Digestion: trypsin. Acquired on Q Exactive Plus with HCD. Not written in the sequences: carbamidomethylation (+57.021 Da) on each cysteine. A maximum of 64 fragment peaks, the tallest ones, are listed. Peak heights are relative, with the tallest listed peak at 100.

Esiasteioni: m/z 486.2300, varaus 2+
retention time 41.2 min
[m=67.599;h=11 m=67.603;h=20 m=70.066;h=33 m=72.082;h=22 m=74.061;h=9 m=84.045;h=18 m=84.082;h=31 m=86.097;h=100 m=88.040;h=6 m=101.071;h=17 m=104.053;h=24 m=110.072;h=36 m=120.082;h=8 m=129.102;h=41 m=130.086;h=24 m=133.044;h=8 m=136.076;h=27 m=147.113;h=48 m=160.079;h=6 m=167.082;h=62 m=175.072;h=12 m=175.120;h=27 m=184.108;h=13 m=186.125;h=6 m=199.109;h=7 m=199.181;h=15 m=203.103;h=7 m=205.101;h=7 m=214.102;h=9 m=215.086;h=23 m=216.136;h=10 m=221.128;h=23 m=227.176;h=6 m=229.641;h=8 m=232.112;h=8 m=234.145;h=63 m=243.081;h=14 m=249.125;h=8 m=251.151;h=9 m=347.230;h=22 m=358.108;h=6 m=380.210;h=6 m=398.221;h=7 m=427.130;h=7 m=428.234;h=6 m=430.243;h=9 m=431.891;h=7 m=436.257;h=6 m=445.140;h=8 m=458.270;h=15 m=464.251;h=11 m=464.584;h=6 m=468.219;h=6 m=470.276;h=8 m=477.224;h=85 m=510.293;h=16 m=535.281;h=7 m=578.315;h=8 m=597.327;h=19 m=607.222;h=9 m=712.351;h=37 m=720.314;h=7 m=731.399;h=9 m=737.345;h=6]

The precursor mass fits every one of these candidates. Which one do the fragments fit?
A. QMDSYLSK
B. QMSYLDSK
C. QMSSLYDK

Option A.

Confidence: 0.99
Peak labels: 84.045 imm Q-NH3; 84.082 imm K-NH3; 86.097 imm L/I; 88.040 imm D; 101.071 a1; 104.053 imm M; 129.102 y1-H2O; 130.086 y1-NH3; 136.076 imm Y; 147.113 y1; 216.136 y2-H2O; 232.112 a2; 234.145 y2; 243.081 b2-NH3; 347.230 y3; 358.108 b3-NH3; 445.140 b4-NH3; 477.224 precursor-H2O 2+; 510.293 y4; 597.327 y5; 607.222 b5-H2O; 712.351 y6